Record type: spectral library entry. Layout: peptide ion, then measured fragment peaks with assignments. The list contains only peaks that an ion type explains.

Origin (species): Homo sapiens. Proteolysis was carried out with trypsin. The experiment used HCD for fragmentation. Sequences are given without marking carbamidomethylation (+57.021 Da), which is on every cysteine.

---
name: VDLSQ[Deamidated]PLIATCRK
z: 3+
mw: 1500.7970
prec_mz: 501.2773
mz: [129.103,130.087,133.044,147.114,173.130,183.115,183.150,187.109,189.088,199.073,201.125,211.145,215.104,217.083,229.120,298.142,314.136,316.153,324.229,374.714,463.247,470.778,479.782,535.296,544.304,564.296,587.818,588.320,635.333,644.366,701.877,702.375,748.419,861.503,958.556,1174.628]
height: [18,8,12,14,11,14,38,43,7,9,53,35,45,13,22,21,7,4,6,7,6,6,100,17,8,24,22,25,69,19,15,16,49,16,63,6]
assignment: ["y1-H2O","y1-NH3","imm C(cam)","y1","int(LS-CO)","int(LS-H2O)","int(PL-CO)","a2","int(SQ[Deamidated]-CO)","int(SQ[Deamidated]-H2O)","int(LS)","int(PL)","b2","int(SQ[Deamidated])","int(DL)","int(DLS-H2O)","int(SQ[Deamidated]P)","int(DLS)","int(PLI)","y6²⁺","y3","y8-H2O²⁺","y8²⁺","y9-H2O²⁺","y9²⁺","y4","y10²⁺","y10²⁺ M+1","y5","y11²⁺","y12²⁺","y12²⁺ M+1","y6","y7","y8","y10"]
Match probability: 99%

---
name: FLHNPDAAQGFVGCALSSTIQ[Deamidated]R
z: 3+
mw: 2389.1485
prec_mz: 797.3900
mz: [175.119,284.125,512.262,605.326,692.358,795.378,805.446,866.424,876.480,1036.519,1051.501,1093.537,1192.610,1193.621,1198.565]
height: [47,16,16,22,74,8,41,9,43,31,41,100,29,29,17]
assignment: ["y1","int(PDA)","b4","y5","y6","b7","y7","b8","y8","y9","b10","y10","y11","y11 M+1","b11"]
Match probability: 99%

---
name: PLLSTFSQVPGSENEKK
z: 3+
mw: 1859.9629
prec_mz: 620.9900
mz: [120.079,129.100,130.084,147.113,183.149,211.144,216.098,275.207,324.227,435.719,444.724,494.294,512.311,518.294,641.365,659.376,728.399,734.369,746.409,791.388,825.920,856.456,870.430,871.422,874.465,888.440,987.514]
height: [14,15,7,11,11,11,6,5,6,4,42,5,6,5,5,10,6,5,3,14,3,8,6,4,14,100,5]
assignment: ["imm F","y1-H2O","y1-NH3","y1","a2","b2","int(SQ)","y2","b3","y8-H2O²⁺","y8²⁺","b5-H2O","b5","y4","b6-H2O","b6","b7-H2O","y6","b7","y7","y15²⁺","b8-H2O","y8-H2O","y8-NH3","b8","y8","y9"]
Match probability: 90%

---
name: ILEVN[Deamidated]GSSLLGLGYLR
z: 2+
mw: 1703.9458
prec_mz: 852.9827
mz: [136.076,173.128,175.071,175.119,183.113,199.180,201.123,215.139,227.175,229.118,243.134,328.223,342.202,356.218,427.290,455.287,508.288,675.374,678.393,783.391,791.477,904.570,991.599,1078.626,1135.648,1250.674,1349.745,1478.784]
height: [8,4,2,4,3,41,15,3,53,8,17,2,5,60,6,4,22,27,38,4,30,6,15,11,12,100,31,18]
assignment: ["imm Y","int(SL-CO)","int(SS)","y1","int(SL-H2O)","a2","int(SL)","int(LE-CO)","b2","int(EV)","int(LE)","a3","int(LEV)","b3","a4","b4","y4","y13²⁺","y6","b8-H2O","y7","y8","y9","y10","y11","y12","y13","y14"]
Match probability: 99%